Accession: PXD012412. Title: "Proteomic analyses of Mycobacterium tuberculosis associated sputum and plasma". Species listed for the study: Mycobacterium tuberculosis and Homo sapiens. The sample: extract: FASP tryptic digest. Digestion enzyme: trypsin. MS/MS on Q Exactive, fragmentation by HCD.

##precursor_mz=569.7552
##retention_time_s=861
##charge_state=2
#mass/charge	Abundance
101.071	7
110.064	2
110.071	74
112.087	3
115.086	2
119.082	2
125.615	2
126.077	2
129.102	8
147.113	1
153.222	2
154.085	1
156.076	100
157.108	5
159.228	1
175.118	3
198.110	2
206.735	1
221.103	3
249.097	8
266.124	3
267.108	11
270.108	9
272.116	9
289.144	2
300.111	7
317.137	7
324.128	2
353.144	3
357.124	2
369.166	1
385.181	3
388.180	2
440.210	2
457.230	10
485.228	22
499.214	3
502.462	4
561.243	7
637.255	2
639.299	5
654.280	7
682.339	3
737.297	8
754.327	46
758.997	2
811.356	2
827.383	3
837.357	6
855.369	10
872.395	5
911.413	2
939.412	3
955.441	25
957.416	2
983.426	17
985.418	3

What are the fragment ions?
156.08 [y1 +H]; 385.18 [y3 +TQ]; 654.28 [y6 +PGD]; 317.14 [b2 +RC[Carbamidomethyl]]; 485.23 [b4 +PA]; 639.30 [b6 +PG]; 754.33 [b7 +D]; 855.37 [b8 +T]; 983.43 [b9 +Q]; 266.12 [y2-H2O]; 267.11 [y2-NH3]; 637.26 [y6-NH3]; 300.11 [b2-NH3]; 737.30 [b7-NH3]; 837.36 [b8-H2O]; 289.14 [a2]; 457.23 [a4]; 827.38 [a8]; 955.44 [a9]; 561.24 [p-NH3++]; 270.11 [int(PGD)]; 499.21 [int(PGDTQ)]; 101.07 [Imm-Q]; 110.07 [Imm-H]; 112.09 [Imm-R-NH3]

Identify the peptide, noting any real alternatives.
RC[Carbamidomethyl]PAPGDTQH
Conf.: confident

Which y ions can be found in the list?
y1, y3 and y6.

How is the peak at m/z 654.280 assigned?
mz=654.280; ion=y6; description=the last 6 residues (PGDTQH), charge 1+